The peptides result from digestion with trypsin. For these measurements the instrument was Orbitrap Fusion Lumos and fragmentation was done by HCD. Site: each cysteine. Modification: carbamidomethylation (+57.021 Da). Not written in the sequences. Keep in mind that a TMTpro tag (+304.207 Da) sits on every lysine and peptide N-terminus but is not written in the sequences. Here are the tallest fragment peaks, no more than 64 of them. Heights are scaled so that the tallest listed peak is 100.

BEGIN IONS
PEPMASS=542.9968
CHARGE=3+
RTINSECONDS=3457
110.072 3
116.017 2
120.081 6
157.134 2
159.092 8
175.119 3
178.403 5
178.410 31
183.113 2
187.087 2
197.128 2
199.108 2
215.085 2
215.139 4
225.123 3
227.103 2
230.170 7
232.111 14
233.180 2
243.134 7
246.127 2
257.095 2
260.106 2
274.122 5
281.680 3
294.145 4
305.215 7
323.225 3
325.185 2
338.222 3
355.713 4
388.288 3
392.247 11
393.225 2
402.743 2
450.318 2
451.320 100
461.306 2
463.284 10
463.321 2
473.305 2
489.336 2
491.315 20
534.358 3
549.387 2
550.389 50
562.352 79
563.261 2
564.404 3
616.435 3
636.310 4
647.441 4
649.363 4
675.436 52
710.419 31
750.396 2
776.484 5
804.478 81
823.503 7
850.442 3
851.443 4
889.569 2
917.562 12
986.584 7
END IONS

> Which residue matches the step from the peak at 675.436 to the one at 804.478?
Difference 129.042, in line with glutamate (E) (residue mass 129.043).

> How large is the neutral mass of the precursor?
The calculation (m/z − 1.00728) × 3 returns 1625.969 Da.

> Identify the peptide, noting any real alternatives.
SVALELCVK (99%)

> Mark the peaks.
451.320 -> y(1); 550.389 -> y(2); 710.419 -> y(3); 355.713 -> y(3)^2; 823.503 -> y(4); 392.247 -> b(1); 491.315 -> b(2); 562.352 -> b(3); 675.436 -> b(4); 804.478 -> b(5); 917.562 -> b(6); 473.305 -> b(2)-18; 463.321 -> a(2); 534.358 -> a(3); 647.441 -> a(4); 776.484 -> a(5); 889.569 -> a(6); 215.139 -> internal LE-28; 225.123 -> internal LE-18; 232.111 -> internal CV-28; 243.134 -> internal LE; 246.127 -> internal LC-28; 260.106 -> internal CV; 274.122 -> internal LC; 305.215 -> whole tag

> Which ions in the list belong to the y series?
y1, y2, y3 and y4.